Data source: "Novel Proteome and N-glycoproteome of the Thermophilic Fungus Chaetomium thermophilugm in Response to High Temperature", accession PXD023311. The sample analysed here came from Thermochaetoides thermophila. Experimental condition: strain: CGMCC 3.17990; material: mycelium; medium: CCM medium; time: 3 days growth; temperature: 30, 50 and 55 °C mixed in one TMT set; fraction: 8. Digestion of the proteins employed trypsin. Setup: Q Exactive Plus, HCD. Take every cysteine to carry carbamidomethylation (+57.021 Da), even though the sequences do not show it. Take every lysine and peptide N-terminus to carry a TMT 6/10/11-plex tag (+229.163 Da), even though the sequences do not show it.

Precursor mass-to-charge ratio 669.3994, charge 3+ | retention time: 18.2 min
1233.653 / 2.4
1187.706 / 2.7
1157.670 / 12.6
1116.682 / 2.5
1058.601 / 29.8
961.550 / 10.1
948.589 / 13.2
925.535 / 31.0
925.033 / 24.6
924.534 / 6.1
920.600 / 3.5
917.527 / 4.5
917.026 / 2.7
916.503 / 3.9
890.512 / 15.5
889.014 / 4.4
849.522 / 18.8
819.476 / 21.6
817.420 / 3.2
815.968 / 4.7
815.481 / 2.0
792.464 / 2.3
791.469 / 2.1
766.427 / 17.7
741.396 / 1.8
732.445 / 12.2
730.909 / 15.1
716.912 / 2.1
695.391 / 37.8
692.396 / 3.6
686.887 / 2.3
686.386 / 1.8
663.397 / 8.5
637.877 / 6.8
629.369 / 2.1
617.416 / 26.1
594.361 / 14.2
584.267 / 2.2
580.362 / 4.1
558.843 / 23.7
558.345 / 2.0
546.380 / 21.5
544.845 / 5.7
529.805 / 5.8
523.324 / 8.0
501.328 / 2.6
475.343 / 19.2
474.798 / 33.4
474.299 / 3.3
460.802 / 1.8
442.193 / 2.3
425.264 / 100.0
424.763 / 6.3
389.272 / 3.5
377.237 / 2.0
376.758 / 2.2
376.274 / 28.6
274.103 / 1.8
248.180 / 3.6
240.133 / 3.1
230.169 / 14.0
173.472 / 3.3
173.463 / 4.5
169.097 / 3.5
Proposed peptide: FKDVPAASDAAVK
Certainty: 99%
Elemental formula: C83[13C]12H155N18[15N]3O25; Calculated mass: 2005.1817 Da; Mass error: -2.6 ppm; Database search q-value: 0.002; From protein: Cytochrome b-c1 complex subunit 2, mitochondrial (CTHT_0007240, G0RYM7); Location: 238-250; Neutral mass: 2005.176 Da; Termini: one end was not made by the enzyme; Residues whose order the peaks leave open: K2-D3
Ions assigned: 425.264 is b3(2+), 695.391 is b9(2+), 474.798 is b4(2+), 1058.601 is y9, 376.274 is y1, 617.416 is y4, 558.843 is b6(2+), 819.476 is y6, 546.380 is y3, 475.343 is y2, 849.522 is b3, 766.427 is b11(2+), 890.512 is y7, 730.909 is b10(2+), 594.361 is b7(2+), 230.169 is cleaved tag, 948.589 is b4, 1157.670 is y10, 732.445 is y5, 961.550 is y8, 663.397 is prec-H2O(3+), 523.324 is b5(2+), 637.877 is b8(2+), 529.805 is y9(2+), 815.968 is b12(2+), 920.600 is a4, 169.097 is internal PA, 240.133 is internal PAA, 1187.706 is b7, 1116.682 is b6, 686.887 is b9-H2O(2+) isotope, 442.193 is internal PAASD, 629.369 is b8-NH3(2+), 377.237 is b1, 815.481 is y12(2+), 686.386 is b9-H2O(2+), 274.103 is internal ASD